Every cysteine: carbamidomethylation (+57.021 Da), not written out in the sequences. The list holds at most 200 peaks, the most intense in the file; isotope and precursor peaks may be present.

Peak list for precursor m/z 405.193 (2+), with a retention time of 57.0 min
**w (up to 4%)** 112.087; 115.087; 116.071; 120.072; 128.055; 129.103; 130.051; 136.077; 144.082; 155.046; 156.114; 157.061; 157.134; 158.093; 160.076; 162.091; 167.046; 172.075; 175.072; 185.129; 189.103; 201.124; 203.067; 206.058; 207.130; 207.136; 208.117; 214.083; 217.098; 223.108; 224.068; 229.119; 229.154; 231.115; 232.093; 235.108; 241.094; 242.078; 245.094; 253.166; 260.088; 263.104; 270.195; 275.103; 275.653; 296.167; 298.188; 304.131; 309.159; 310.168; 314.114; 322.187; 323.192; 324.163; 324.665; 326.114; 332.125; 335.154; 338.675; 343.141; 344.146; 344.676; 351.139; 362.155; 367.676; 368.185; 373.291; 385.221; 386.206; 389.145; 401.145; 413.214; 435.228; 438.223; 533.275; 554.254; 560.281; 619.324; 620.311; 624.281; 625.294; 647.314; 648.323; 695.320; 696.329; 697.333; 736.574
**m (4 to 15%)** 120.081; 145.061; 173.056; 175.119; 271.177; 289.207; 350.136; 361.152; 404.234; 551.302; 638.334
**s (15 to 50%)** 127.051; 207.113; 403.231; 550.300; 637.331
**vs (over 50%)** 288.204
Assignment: GDSFDIR, high, 99%
Share of listed intensity explained: 78%
Bonds covered: 5 of 6
Protein: 32 kDa beta-galactoside-binding lectin (lec-1, P36573)
Residues: 92-98
Species: Caenorhabditis elegans
Precursor neutral mass: 808.371 Da
Order not shown by the fragments: G1-D2
Peak identities: imm R-NH3 (112.087); imm F (120.081); a2 (145.061); b2-H2O (155.046); y1-NH3 (158.093); b2 (173.056); int. DS-CO (175.072); y1 (175.119); int. DI-CO (201.124); int. DS (203.067); int. SF-CO (207.113); int. SF-CO M+1 (208.117); int. SF-H2O (217.098); int. DI (229.119); a3 (232.093); int. SF (235.108); b3-H2O (242.078); b3 (260.088); int. FD (263.104); y2-H2O (270.195); y2-NH3 (271.177); y4^2+ (275.653); y2 (288.204); y2 M+1 (289.207); y5-H2O^2+ (310.168); int. DSF-H2O (332.125); int. DSF (350.136); int. DSF M+1 (351.139); y6-H2O^2+ (367.676); y3-H2O (385.221); y3-NH3 (386.206); b4-H2O (389.145); y3 (403.231); y3 M+1 (404.234); y4-NH3 (533.275); y4 (550.300); y4 M+1 (551.302); y5-H2O (619.324); y5-NH3 (620.311); y5 (637.331); y5 M+1 (638.334)

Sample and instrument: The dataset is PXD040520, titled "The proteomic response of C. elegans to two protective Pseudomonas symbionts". Sample organism: Caenorhabditis elegans. The sample: material: whole body; genotype: wild type; treatment: Escherichia coli OP50 (control); time: 12 h post L4 (young adult); medium: peptone-free medium plates. Digestion enzyme: trypsin. Instrument and fragmentation method: Orbitrap Fusion Lumos, HCD.